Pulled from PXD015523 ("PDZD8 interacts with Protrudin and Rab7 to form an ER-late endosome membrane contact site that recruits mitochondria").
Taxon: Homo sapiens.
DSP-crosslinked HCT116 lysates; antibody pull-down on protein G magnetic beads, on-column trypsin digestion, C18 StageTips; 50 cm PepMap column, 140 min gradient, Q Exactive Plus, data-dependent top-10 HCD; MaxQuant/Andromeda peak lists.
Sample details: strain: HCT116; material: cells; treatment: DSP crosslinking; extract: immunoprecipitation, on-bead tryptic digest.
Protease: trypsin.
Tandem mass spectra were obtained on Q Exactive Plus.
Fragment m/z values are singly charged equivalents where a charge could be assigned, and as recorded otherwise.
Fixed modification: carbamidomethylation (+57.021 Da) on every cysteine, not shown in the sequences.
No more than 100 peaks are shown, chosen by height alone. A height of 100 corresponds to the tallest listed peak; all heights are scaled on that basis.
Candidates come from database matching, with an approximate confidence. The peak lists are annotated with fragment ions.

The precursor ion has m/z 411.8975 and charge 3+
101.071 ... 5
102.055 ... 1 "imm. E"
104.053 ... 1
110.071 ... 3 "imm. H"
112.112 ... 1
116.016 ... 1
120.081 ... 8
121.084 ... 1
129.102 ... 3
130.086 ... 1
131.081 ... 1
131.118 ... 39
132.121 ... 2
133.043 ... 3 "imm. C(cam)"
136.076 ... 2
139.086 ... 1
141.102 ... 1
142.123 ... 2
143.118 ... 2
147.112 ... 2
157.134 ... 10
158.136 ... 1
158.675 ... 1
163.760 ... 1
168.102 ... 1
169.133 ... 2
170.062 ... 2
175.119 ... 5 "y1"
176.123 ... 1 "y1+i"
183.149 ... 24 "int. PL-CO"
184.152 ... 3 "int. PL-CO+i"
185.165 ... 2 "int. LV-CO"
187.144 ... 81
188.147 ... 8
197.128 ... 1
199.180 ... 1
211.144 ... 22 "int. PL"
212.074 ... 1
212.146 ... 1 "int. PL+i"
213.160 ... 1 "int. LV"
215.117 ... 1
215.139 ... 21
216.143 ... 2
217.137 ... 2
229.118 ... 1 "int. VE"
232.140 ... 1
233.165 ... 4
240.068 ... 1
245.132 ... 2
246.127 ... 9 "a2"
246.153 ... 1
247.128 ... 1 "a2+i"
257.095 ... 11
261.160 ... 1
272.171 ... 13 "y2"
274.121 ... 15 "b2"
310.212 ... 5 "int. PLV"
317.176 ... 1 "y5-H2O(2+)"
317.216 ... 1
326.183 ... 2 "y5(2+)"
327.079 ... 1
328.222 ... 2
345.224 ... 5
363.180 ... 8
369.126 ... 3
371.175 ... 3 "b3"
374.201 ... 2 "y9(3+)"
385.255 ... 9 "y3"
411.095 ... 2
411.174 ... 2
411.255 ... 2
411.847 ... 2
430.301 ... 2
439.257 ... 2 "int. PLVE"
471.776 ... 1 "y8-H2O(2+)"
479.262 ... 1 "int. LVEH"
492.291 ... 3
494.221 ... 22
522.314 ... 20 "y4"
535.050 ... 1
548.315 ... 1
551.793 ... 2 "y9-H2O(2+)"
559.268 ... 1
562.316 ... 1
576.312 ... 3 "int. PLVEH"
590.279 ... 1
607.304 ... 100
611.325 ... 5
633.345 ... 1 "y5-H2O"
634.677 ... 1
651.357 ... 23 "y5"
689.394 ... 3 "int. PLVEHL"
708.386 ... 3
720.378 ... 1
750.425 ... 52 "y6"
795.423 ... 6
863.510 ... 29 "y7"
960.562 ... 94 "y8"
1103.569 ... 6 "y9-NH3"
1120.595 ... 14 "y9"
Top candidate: LCPLVEHLPR (confidence 0.99)
PTMs: only the fixed ones | Formula: C55H92N16O14S | Calculated monoisotopic mass: 1232.6700 Da | Precursor error: +0.6 ppm | Share of listed intensity explained: 49% | Source protein: Sterol regulatory element-binding protein 1 (SREBF1, P36956) | Residues: 897-906 | Neutral mass: 1232.671 Da | Residues the ladder does not order: none